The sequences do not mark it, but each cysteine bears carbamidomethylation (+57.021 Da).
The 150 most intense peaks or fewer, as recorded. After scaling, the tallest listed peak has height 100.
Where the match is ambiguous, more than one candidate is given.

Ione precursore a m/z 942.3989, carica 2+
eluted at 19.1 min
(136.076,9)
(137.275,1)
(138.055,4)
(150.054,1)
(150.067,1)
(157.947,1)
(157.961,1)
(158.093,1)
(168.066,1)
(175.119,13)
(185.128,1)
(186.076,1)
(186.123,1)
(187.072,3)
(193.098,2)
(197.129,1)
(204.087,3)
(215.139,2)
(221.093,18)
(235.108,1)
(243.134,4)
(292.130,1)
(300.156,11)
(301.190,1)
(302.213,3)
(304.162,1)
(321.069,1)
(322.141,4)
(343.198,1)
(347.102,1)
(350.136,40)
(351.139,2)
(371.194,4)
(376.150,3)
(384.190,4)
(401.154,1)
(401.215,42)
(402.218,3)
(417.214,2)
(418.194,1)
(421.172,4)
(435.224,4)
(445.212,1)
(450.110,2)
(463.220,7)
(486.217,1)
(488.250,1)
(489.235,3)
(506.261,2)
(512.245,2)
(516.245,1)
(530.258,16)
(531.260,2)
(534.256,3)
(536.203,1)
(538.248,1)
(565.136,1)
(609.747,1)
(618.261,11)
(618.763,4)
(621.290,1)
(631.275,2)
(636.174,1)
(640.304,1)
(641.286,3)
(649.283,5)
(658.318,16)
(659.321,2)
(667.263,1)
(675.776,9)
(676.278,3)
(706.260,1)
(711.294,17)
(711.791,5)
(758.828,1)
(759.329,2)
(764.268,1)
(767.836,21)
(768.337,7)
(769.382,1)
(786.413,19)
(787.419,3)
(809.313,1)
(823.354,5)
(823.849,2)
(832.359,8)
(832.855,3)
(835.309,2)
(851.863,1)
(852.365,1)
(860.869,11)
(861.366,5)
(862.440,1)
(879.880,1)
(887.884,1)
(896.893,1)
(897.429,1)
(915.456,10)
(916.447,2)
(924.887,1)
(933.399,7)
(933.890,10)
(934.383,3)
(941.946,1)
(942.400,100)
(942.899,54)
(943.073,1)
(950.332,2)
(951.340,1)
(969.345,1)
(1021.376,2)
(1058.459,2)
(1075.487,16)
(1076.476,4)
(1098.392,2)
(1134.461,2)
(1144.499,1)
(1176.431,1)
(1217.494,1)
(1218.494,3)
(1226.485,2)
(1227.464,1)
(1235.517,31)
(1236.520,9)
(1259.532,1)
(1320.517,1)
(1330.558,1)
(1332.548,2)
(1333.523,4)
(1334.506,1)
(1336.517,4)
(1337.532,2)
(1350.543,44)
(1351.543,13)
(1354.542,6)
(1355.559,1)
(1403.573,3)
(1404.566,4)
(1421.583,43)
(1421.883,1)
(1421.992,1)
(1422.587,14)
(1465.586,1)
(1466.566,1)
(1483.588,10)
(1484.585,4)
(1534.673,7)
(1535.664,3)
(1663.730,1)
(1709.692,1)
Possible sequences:
- YGELADCCEKQEPER, 99%
Modified residues: only the fixed ones
Chemical formula: C76H118N22O30S2
Calculated monoisotopic mass: 1882.7826 Da
Precursor mass error: +0.4 ppm
Matched intensity: 89%
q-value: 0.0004
Peak identities: precursor++ (942.40), precursor++ 13C (942.90), y10 (1350.54), y11 (1421.58), y3 (401.22), b3 (350.14), y9 (1235.52), y12++ (767.84), y6 (786.41), b2 (221.09), y11++ (711.29), y5 (658.32), y4 (530.26), y8 (1075.49), y11 13C (1422.59), y10 13C (1351.54), y1 (175.12), y14++ (860.87), y9++ (618.26), internal GEL (300.16), b12 (1483.59), precursor-NH3++ (933.89), y7 (915.46), y9 13C (1236.52), Y immonium (136.08), y10++ (675.78), y13++ (832.36), y12 (1534.67), b4 (463.22), y12++ 13C (768.34), precursor-H2O++ (933.40), b11 (1354.54), y14++ 13C (861.37), b6 (649.28), y13-H2O++ (823.35), y11++ 13C (711.79), internal GELA (371.19), internal EL (243.13), y9++ 13C (618.76), y10-NH3 (1333.52), a4 (435.22), y3-NH3 (384.19), b12 13C (1484.59), y11-NH3 (1404.57), a3 (322.14), y9-NH3 (1218.49), internal GE (187.07), y10++ 13C (676.28), y3 13C (402.22), y12 13C (1535.66), y6 13C (787.42), b5 (534.26), y11-H2O (1403.57), y13++ 13C (832.86), y5-NH3 (641.29), b10 (1226.49), b9 (1098.39), a5 (506.26), y4-H2O (512.25), y5 13C (659.32), b3 13C (351.14), b6-H2O (631.28), internal EL-CO (215.14), y8-NH3 (1058.46), a2 (193.10), y4 13C (531.26), y12-NH3++ (759.33), y13-H2O++ 13C (823.85), internal CCE (450.11), b14 (1709.69), internal DCCE (565.14), b12-H2O (1465.59), b8 (969.35), internal ADC (347.10), internal LA (185.13), y12-H2O++ (758.83), y9-NH3++ (609.75), b7 (809.31), y5-H2O (640.30), y6-NH3 (769.38), y2 (304.16), y14-H2O++ 13C (852.37), b12-NH3 (1466.57), y14-H2O++ (851.86), y10-NH3++ (667.26), internal CC (321.07), a6 (621.29), y8++ (538.25), b5-H2O (516.25), y1-NH3 (158.09), b4-H2O (445.21)

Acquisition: Sample organism: Ursus arctos arctos. Conditions of this sample: material: blood plasma (EDTA); extract: 50K MWCO filter permeate. Digestion protease: trypsin. Fragmentation: HCD; instrument: Q Exactive HF.